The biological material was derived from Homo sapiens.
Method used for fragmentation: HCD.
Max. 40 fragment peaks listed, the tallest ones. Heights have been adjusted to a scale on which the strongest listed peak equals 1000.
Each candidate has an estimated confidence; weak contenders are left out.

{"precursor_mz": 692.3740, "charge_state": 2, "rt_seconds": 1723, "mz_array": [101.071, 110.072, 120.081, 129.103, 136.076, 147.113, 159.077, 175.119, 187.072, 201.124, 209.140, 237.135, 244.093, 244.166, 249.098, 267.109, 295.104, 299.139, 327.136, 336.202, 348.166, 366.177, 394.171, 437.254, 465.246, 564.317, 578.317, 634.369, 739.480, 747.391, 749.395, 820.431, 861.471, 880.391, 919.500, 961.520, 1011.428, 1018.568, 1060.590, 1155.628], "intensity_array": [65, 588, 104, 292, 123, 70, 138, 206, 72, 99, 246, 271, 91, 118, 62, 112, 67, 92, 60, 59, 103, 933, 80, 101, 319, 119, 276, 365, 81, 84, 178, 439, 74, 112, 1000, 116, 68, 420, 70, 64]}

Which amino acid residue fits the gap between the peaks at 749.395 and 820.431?
That is a gap of 71.036, so it matches alanine (A) (residue mass 71.037).

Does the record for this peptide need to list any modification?
None.

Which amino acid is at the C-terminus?
Arginine (R).

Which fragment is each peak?
- 110.072: immonium H
- 120.081: immonium F
- 159.077: int. AD-CO
- 175.119: y1
- 187.072: int. AD
- 201.124: a2
- 209.140: int. HV-CO
- 237.135: int. HV
- 244.093: int. DAG
- 249.098: int. EH-H2O
- 267.109: int. EH
- 336.202: int. HVV
- 348.166: b3-H2O
- 366.177: b3
- 437.254: a4
- 465.246: b4
- 564.317: b5
- 578.317: y11++
- 634.369: y6
- 749.395: y7
- 820.431: y8
- 919.500: y9
- 1018.568: y10
- 1155.628: y11

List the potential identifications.
VEHVVADAGAFLR (confidence 99%)

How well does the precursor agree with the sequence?
The expected m/z is 692.3726, making the error +2.0 ppm.